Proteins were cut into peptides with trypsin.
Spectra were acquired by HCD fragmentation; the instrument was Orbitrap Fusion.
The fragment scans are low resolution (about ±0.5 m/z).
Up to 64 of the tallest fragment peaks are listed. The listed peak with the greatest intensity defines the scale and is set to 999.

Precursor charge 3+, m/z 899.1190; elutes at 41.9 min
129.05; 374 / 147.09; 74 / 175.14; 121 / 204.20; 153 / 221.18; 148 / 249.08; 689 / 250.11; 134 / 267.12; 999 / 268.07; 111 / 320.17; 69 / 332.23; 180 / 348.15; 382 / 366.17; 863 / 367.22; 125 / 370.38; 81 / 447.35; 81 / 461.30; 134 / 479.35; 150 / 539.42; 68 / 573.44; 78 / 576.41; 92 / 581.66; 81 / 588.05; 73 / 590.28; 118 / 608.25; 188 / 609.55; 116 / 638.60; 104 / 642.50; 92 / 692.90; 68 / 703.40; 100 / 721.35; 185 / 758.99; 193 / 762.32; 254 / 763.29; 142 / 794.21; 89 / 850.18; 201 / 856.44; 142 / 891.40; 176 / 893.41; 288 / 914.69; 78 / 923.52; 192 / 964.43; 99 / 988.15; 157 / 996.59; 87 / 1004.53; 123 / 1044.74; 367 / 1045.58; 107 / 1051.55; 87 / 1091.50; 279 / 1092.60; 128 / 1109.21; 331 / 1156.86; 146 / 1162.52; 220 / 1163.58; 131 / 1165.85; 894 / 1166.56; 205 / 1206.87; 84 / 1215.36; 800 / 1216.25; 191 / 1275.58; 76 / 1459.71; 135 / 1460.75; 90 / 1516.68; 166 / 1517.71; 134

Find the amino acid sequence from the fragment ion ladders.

Neutral mass 2694.335 Da (precursor m/z 899.1190, 3+).

y ladder from the C-terminus, baseline water + proton = 19.018:
y1 147.09: +128.07 = K/Q
y2 204.20: +57.11 = G
y3 332.23: +128.03 = K/Q
y4 447.35: +115.12 = D
y5 576.41: +129.06 = E
y ion 762.32: +185.91 = maybe W, or A + D, or E + G, or S + V; order not shown
y ion 891.40: +129.08 = E
y ion 1004.53: +113.13 = L/I
y ion 1091.50: +86.97 = S
y ion 1162.52: +71.02 = A
y ion 1275.58: +113.06 = L/I
y ion 1459.71: +184.13 = maybe A + L/I, or P + S; order not shown
y ion 1516.68: +56.97 = G
Step from the final y ion to the whole peptide (MH+): 1178.66 = a gap that this step does not resolve

b ladder, starting at 1.007 for a proton, read from the N-terminus:
b2 267.12: +266.11 = maybe C + Y, or E + H; order not shown
b3 366.17: +99.05 = V
b4 479.35: +113.18 = L/I
b5 608.25: +128.90 = E
b6 721.35: +113.10 = L/I
b8 964.43: +243.08 = maybe D + K/Q, or E + N, or G + W, or R + S; order not shown

Given the precursor mass, the b ion at 964.43 and the y ion at 1516.68 break bonds that are 215.24 apart: maybe K/Q + S, or N + T; order not shown

Together the steps give <266.11>VLEL<243.08><215.24>G<184.13>LASLE<185.91>ED(K/Q)G(K/Q), with each open stretch written as its mass. Mass does not tell L from I, so L stands for either.

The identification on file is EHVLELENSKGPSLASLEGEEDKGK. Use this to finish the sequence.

266.11 Da is EH, whose residues add up to 266.102.
243.08 Da is EN, whose residues add up to 243.086.
215.24 Da is SK, whose residues add up to 215.127.
184.13 Da is PS, whose residues add up to 184.085.
185.91 Da is GE, whose residues add up to 186.064.
Total: 2694.335 Da calculated, 2694.335 Da from the precursor.

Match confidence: 0.99
Ions assigned: 129.05 (y1-H2O), 147.09 (y1), 204.20 (y2), 249.08 (b2-H2O), 267.12 (b2), 332.23 (y3), 348.15 (b3-H2O), 366.17 (b3), 367.22 (b3 isotope), 447.35 (y4), 461.30 (b4-H2O), 479.35 (b4), 576.41 (y5), 590.28 (b5-H2O or b10^2+), 608.25 (b5), 638.60 (y12^2+), 703.40 (b6-H2O), 721.35 (b6), 762.32 (y7), 763.29 (y7 isotope), 856.44 (y24^3+), 891.40 (y8), 893.41 (p-H2O^3+), 914.69 (y18-H2O^2+), 923.52 (y18^2+), 964.43 (b8), 988.15 (y19^2+), 1004.53 (y9), 1044.74 (y20^2+), 1051.55 (b9 or b20-H2O^2+), 1091.50 (y10), 1092.60 (y10 isotope), 1109.21 (y21^2+), 1162.52 (y11), 1163.58 (y11 isotope), 1165.85 (y22^2+), 1215.36 (y23^2+), 1275.58 (y12), 1459.71 (y14), 1460.75 (y14 isotope), 1516.68 (y15), 1517.71 (y15 isotope)